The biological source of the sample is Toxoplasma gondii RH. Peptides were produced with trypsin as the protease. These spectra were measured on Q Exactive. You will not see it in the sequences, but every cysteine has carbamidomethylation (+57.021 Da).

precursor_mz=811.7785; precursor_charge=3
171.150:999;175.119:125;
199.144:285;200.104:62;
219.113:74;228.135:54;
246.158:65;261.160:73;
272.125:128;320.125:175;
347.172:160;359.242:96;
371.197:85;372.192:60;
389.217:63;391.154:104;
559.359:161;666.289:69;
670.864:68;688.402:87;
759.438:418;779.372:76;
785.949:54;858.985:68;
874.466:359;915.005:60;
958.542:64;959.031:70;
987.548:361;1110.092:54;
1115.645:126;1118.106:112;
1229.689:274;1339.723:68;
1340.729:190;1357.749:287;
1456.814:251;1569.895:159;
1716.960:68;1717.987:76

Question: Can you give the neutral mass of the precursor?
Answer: First m/z − 1.00728, then × 3: 2432.314 Da.

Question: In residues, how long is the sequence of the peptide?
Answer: 22 amino acid residues.

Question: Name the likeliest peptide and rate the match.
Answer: VVGDFAQFLVQNKLDAETVLAR
Match probability: 0.99

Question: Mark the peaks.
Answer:
* 171.15 = a2
* 175.12 = y1
* 199.14 = b2
* 200.10 = int AQ
* 219.11 = int FA
* 228.14 = int VQ
* 246.16 = y2
* 261.16 = int FL
* 272.13 = int VGD
* 320.13 = int GDF
* 347.17 = int FAQ
* 359.24 = y3
* 371.20 = b4
* 389.22 = int QFL
* 559.36 = y5
* 670.86 = y12-NH3 2+
* 688.40 = y6
* 759.44 = y7
* 858.99 = y15 2+
* 874.47 = y8
* 958.54 = y17 2+
* 987.55 = y9
* 1115.65 = y10
* 1118.11 = y20 2+
* 1229.69 = y11
* 1339.72 = y12-H2O
* 1340.73 = y12-NH3
* 1357.75 = y12
* 1456.81 = y13
* 1569.90 = y14
* 1716.96 = y15

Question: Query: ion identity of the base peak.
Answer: m/z 171.150 is assigned as a2, that is, the first 2 residues (VV), charge 1+, minus CO.

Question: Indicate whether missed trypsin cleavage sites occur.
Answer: 1 altogether: after K13.

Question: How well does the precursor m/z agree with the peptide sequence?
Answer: The calculated m/z equals 811.7761; accordingly, the error equals +3.0 ppm.

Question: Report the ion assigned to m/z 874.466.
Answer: At m/z 874.466: y8, corresponding to the last 8 residues (DAETVLAR), charge 1+.